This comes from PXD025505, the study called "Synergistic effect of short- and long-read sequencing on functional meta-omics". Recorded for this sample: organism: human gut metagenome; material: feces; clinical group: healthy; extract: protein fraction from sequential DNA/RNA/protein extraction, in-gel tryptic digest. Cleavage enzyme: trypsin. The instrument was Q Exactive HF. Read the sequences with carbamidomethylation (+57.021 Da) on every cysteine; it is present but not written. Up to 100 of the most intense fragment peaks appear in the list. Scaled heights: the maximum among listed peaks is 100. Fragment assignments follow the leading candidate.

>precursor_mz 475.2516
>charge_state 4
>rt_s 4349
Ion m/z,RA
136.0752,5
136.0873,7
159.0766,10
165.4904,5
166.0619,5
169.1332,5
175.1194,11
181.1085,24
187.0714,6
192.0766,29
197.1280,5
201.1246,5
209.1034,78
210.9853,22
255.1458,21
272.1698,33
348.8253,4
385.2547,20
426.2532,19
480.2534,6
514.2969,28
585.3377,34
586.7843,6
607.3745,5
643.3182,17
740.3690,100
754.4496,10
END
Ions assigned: [(175.1194, "y1"), (272.1698, "y2"), (385.2547, "y3"), (514.2969, "y4"), (585.3377, "y5"), (187.0714, "b2"), (255.1458, "y2-NH3"), (159.0766, "a2")]
Sequence: DAGKEDKLDEVLAEIPR
Match confidence: 90%
Could also be: none in contention
PTMs: none; Chemical formula: C81H136N22O30; Calculated monoisotopic mass: 1896.9793 Da; Matched intensity: 31%; Backbone bonds with an ion: 6 of 16; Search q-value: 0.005